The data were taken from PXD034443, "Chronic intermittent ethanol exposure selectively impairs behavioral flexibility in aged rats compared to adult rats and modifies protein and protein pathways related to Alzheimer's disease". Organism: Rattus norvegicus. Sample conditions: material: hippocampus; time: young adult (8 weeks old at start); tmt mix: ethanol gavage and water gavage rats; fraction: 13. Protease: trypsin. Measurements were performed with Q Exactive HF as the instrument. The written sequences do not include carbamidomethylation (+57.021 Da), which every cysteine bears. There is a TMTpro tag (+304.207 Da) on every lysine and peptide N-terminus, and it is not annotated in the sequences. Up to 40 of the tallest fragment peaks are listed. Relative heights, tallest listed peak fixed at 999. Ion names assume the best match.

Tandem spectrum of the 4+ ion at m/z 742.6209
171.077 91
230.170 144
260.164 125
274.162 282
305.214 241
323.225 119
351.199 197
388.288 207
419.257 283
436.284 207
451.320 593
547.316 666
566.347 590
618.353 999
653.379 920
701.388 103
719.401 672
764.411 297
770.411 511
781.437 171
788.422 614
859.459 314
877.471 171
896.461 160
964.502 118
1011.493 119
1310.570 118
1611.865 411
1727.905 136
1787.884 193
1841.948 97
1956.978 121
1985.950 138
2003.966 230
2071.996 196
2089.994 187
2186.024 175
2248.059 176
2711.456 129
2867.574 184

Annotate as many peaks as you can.
cleaved tag (305.214), b1 (419.257), y1 (451.320), b2 (547.316), y2 (566.347), b3 (618.353), y3 (653.379), b4-H2O (701.388), b4 (719.401), y4-NH3 (764.411), y4 (781.437), b5-H2O (788.422), b6-H2O (859.459), b6 (877.471), y5 (896.461), b7 (964.502), y6 (1011.493), b11 (1727.905), y10 (1787.884), b12 (1841.948), b13 (1956.978), y12-H2O (1985.950), y12 (2003.966), b14 (2071.996)

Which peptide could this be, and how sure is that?
NQATSASSEKDNDDDQSDK
Estimated confidence: 99%